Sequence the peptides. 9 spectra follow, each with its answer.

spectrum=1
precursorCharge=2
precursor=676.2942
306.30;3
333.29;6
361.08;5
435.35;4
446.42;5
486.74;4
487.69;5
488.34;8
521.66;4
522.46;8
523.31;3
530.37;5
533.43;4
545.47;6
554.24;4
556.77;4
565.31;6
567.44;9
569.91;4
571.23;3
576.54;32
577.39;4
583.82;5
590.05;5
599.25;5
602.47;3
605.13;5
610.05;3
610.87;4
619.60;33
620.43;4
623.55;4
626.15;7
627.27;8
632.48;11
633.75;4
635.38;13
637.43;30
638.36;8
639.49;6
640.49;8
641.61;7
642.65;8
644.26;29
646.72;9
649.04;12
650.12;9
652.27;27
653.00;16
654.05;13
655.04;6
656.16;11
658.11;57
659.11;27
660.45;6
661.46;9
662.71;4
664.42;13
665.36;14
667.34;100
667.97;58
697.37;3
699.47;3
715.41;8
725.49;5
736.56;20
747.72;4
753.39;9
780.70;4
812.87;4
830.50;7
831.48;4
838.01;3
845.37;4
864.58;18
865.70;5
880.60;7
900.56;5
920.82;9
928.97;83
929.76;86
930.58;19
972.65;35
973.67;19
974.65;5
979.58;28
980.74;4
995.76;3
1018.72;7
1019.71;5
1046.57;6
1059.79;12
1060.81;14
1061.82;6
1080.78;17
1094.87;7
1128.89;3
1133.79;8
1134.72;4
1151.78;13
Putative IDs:
- AEATDQVDSEMR | 99%
Chemical formula: C52H86N16O24S
Monoisotopic mass: 1350.5722 Da
Backbone bonds with an ion: 9 of 11
Annotated peaks: y2 = 306.30; y3 = 435.35; b5 = 488.34; y4 = 522.46; y4 isotope = 523.31; y10-H2O++ = 567.44; y10++ = 576.54; y5 = 637.43; y5 isotope = 638.36; prec-H2O++ = 667.34; b7 = 715.41; y6 = 736.56; b8 = 830.50; b8 isotope = 831.48; y7 = 864.58; y7 isotope = 865.70; b9-NH3 = 900.56; y8 = 979.58; y8 isotope = 980.74; b10 = 1046.57; y9 = 1080.78; y10 = 1151.78

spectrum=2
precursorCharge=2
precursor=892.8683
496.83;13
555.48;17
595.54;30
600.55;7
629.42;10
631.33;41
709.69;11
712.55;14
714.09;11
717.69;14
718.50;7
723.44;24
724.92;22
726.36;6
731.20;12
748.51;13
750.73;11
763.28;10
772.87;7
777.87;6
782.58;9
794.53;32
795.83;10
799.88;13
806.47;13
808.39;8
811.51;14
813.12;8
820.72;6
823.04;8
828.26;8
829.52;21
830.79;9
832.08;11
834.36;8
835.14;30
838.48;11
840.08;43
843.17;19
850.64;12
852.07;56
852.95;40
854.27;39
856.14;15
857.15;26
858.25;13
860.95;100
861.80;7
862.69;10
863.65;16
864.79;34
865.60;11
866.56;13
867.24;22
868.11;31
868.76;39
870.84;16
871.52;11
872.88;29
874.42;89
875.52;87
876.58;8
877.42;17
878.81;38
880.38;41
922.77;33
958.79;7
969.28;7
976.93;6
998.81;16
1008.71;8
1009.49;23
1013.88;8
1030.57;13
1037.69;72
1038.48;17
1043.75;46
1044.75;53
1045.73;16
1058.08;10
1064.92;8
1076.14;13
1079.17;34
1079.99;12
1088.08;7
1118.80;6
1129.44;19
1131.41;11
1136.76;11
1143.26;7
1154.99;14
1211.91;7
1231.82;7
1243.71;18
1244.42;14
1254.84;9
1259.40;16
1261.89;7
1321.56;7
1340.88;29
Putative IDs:
- EGEEGM(+15.99)VDQAQATM(+15.99)EK | 99%
Chemical formula: C69H113N19O32S2
Monoisotopic mass: 1783.7240 Da
Backbone bonds with an ion: 8 of 15
Annotated peaks: y5 = 595.54; b6-H2O = 631.33; y6 = 723.44; b7 = 748.51; y7 = 794.53; b8 = 863.65; y8 = 922.77; y9 = 1037.69; y10-H2O = 1118.80; y10 = 1136.76; b12-H2O = 1243.71; b12 = 1261.89; y12 = 1340.88

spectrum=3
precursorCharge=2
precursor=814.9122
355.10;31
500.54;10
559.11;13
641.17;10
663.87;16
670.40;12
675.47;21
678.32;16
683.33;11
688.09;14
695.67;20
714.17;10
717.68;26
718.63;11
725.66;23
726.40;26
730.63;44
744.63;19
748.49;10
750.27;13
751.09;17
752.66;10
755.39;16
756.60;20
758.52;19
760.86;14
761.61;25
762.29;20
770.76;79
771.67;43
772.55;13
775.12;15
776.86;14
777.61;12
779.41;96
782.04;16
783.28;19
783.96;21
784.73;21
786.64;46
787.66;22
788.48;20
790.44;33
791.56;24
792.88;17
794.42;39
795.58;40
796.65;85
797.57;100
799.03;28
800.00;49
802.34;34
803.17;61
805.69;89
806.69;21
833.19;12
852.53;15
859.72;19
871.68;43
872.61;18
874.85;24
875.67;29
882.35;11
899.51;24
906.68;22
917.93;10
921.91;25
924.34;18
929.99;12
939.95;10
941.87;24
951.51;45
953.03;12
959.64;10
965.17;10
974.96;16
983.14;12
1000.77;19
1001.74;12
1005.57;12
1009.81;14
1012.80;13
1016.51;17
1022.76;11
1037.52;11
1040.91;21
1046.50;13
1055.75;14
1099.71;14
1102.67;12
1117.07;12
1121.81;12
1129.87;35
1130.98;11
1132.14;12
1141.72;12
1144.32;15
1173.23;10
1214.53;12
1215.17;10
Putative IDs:
- SDALLEETPVSAGSPR | 98%
Chemical formula: C68H113N19O27
Monoisotopic mass: 1627.8053 Da
Backbone bonds with an ion: 5 of 15
Annotated peaks: b5 = 500.54; a7 = 730.63; b7 = 758.52; y8 = 770.76; y8 isotope = 771.67; b8 = 859.72; y9 = 871.68; y9 isotope = 872.61; y10 = 1000.77; y10 isotope = 1001.74; b10 = 1055.75; y11 = 1129.87; y11 isotope = 1130.98

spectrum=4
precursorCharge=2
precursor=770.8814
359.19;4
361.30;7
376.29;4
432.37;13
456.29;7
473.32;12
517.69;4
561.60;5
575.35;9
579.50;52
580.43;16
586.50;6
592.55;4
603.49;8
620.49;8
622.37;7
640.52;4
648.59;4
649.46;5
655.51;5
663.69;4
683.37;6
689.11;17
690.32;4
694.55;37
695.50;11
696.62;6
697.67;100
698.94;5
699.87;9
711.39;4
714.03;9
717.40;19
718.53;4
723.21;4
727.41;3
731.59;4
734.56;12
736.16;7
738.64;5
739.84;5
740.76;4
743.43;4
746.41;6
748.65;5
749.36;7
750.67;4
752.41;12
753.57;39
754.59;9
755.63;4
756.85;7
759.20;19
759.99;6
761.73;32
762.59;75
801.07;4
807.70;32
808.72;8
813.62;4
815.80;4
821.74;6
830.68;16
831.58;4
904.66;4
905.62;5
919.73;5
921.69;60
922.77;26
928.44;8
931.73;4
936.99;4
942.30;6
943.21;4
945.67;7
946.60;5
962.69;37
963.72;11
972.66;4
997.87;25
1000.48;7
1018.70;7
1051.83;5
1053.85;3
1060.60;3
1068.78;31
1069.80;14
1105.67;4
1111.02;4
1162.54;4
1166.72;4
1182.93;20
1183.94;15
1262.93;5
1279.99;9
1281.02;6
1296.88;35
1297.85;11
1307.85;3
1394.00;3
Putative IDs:
- FPNNFNLDFAVSR | 99%
Chemical formula: C71H101N19O20
Monoisotopic mass: 1539.7470 Da
Backbone bonds with an ion: 9 of 12
Annotated peaks: y4 = 432.37; b4 = 473.32; y5-H2O = 561.60; y5 = 579.50; y5 isotope = 580.43; b5-NH3 = 603.49; b5 = 620.49; y6 = 694.55; y6 isotope = 695.50; y12++ = 697.67; b6 = 734.56; prec-H2O++ = 761.73; y7 = 807.70; y7 isotope = 808.72; b7-NH3 = 830.68; b7-NH3 isotope = 831.58; y8-NH3 = 904.66; y8 = 921.69; y8 isotope = 922.77; b8-NH3 = 945.67; b8-NH3 isotope = 946.60; b8 = 962.69; b8 isotope = 963.72; y9-NH3 = 1051.83; y9 = 1068.78; y9 isotope = 1069.80; y10 = 1182.93; y10 isotope = 1183.94; y11 = 1296.88; y11 isotope = 1297.85

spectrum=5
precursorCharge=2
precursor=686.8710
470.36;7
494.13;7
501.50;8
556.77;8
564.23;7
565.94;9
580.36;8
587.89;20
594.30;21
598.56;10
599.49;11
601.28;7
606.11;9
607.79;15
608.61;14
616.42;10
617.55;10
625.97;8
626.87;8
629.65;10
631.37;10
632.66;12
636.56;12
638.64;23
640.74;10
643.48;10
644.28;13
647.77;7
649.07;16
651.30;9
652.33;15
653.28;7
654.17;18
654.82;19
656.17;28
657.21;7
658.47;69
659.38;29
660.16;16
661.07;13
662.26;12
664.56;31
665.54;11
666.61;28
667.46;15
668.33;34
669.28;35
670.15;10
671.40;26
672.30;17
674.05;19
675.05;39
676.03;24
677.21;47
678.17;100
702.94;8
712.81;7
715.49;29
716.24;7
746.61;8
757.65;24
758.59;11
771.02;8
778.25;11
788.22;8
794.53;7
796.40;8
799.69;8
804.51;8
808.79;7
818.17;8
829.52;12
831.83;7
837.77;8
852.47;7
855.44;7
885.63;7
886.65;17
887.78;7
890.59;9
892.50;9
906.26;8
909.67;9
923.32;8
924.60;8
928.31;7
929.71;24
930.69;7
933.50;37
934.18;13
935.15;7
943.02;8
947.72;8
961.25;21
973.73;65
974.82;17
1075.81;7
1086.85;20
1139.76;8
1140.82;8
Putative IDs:
- ASQISEVPEVVSK | 99%
Chemical formula: C59H101N15O22
Monoisotopic mass: 1371.7246 Da
Backbone bonds with an ion: 6 of 12
Annotated peaks: b5-NH3 = 470.36; b6 = 616.42; y6 = 658.47; y6 isotope = 659.38; prec-H2O++ = 678.17; b7 = 715.49; y7 = 757.65; y7 isotope = 758.59; b8-H2O = 794.53; y8 = 886.65; y8 isotope = 887.78; b9-NH3 = 924.60; y9 = 973.73; y9 isotope = 974.82; y10 = 1086.85; b11 = 1139.76

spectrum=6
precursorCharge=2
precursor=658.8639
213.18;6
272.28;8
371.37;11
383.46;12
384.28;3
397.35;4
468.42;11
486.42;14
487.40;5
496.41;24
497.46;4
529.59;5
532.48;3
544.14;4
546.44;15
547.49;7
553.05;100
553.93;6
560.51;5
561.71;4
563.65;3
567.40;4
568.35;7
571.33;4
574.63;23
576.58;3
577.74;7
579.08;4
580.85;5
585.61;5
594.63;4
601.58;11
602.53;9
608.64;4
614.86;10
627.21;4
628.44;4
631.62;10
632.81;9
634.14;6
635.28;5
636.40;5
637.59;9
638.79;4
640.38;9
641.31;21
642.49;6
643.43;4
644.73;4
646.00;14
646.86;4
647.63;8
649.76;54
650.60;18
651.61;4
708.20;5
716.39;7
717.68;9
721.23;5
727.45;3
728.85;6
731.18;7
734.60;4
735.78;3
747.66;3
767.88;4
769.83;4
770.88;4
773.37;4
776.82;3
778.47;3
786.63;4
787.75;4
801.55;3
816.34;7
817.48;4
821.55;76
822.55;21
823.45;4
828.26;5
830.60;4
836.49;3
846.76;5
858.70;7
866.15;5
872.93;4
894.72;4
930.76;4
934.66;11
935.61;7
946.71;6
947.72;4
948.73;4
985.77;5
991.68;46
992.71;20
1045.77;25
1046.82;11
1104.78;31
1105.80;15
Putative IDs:
- IVIGLYGDDVPR | 99%
Chemical formula: C60H97N15O18
Monoisotopic mass: 1315.7136 Da
Backbone bonds with an ion: 8 of 11
Annotated peaks: y2 = 272.28; y3 = 371.37; b4 = 383.46; b4 isotope = 384.28; y4 = 486.42; y4 isotope = 487.40; y9++ or b5 = 496.41; y10++ = 553.05; y5 = 601.58; a6 = 631.62; prec-H2O++ = 649.76; y7 = 821.55; y7 isotope = 822.55; y8 = 934.66; y8 isotope = 935.61; b9 = 946.71; b9 isotope = 947.72; y9 = 991.68; y9 isotope = 992.71; b10 = 1045.77; b10 isotope = 1046.82; y10 = 1104.78; y10 isotope = 1105.80

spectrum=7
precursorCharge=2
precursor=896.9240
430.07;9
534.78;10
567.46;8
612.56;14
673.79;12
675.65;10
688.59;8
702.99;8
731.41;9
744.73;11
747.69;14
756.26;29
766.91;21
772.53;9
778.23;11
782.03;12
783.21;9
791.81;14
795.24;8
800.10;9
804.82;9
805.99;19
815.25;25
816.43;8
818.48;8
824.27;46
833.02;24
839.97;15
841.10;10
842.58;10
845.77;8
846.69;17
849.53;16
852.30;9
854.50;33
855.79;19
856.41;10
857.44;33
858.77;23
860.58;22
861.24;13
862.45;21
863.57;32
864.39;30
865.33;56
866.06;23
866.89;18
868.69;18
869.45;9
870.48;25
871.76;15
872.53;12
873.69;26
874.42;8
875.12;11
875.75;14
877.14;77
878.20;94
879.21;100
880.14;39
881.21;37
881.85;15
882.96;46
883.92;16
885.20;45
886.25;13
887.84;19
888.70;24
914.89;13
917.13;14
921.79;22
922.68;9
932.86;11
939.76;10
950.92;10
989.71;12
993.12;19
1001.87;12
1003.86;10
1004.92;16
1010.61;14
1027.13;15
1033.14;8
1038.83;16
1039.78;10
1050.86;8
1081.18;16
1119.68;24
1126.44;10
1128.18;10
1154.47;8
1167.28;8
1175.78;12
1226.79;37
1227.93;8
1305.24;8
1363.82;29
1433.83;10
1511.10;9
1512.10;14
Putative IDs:
- NPAFHGWEVHEQVDK | 98%
Chemical formula: C81H113N23O24
Monoisotopic mass: 1791.8329 Da
Backbone bonds with an ion: 5 of 14
Annotated peaks: b5 = 567.46; b14++ = 824.27; y7 = 854.50; b10 = 1175.78; y10 = 1226.79; y10 isotope = 1227.93; y11 = 1363.82

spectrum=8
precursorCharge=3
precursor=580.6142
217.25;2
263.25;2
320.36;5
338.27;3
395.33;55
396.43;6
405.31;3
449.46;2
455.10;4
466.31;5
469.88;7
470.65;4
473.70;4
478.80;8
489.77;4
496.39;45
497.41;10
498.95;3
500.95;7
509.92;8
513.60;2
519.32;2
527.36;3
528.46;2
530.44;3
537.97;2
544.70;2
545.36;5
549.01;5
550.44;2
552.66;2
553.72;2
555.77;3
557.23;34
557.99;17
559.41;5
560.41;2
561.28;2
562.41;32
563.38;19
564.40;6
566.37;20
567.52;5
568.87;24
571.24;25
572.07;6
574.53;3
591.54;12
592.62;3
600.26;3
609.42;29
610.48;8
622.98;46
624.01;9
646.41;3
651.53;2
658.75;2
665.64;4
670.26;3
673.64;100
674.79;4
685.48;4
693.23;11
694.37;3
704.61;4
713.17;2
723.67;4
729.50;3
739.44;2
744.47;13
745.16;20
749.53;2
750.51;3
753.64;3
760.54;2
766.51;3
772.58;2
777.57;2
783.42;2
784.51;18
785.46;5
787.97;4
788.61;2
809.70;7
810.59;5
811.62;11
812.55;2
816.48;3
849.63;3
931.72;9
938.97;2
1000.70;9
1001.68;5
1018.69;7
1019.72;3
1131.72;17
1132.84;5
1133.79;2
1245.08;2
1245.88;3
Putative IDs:
- FSGDDYVFSLLTGYR | 99%
Chemical formula: C81H114N18O25
Monoisotopic mass: 1738.8203 Da
Backbone bonds with an ion: 8 of 14
Annotated peaks: b2-H2O = 217.25; y2 = 338.27; y3 = 395.33; y3 isotope = 396.43; y8++ = 478.80; y4 = 496.39; y4 isotope = 497.41; b10-H2O++ = 557.23; b10++ = 566.37; y5-H2O = 591.54; y5-H2O isotope = 592.62; y5 = 609.42; y5 isotope = 610.48; b11++ = 622.98; b12++ = 673.64; b6 = 685.48; b13-H2O++ = 693.23; y13-H2O++ = 744.47; b7 = 784.51; b7 isotope = 785.46; y7 = 809.70; b8 = 931.72; b9 = 1018.69; b9 isotope = 1019.72; b10 = 1131.72; b10 isotope = 1132.84

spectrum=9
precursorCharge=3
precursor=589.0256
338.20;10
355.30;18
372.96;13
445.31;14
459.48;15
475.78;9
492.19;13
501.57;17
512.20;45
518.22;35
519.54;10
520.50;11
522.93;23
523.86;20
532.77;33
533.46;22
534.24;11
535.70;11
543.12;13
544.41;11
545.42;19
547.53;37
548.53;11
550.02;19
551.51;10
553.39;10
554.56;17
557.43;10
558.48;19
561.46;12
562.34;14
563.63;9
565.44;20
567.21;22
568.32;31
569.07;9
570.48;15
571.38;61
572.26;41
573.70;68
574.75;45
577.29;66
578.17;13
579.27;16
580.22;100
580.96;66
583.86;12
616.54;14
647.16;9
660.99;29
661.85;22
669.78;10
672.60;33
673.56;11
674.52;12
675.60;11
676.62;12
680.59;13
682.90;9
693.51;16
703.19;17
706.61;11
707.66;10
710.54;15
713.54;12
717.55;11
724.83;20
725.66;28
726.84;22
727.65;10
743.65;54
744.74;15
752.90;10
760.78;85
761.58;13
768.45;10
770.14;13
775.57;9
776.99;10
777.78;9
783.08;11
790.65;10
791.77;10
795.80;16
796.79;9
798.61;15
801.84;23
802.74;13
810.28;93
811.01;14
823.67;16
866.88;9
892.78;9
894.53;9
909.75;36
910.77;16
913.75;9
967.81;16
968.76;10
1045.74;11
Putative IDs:
- VPIVTTIAGGLANLQAVK | 90%
Chemical formula: C80H141N21O23
Monoisotopic mass: 1764.0509 Da
Backbone bonds with an ion: 9 of 17
Annotated peaks: y4 = 445.31; b11++ = 512.20; b12++ = 547.53; y5 = 558.48; y6 = 672.60; y6 isotope = 673.56; y7 = 743.65; y7 isotope = 744.74; b16++ = 760.78; b8 = 795.80; b8 isotope = 796.79; b17++ = 810.28; b10 = 909.75; b10 isotope = 910.77; y9 = 913.75

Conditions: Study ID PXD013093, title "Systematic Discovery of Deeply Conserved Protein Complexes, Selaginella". In terms of species, the sample is from Selaginella moellendorffii. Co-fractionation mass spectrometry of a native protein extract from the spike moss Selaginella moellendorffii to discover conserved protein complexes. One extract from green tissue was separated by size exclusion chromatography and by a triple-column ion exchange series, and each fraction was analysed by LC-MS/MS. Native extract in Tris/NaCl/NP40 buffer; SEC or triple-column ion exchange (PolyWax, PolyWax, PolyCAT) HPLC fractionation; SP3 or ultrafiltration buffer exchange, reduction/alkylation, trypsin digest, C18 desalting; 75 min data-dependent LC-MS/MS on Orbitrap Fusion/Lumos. Proteolysis was carried out with trypsin. Instrument for these spectra: Orbitrap Fusion Lumos. Fragment tolerance: 0.5 m/z.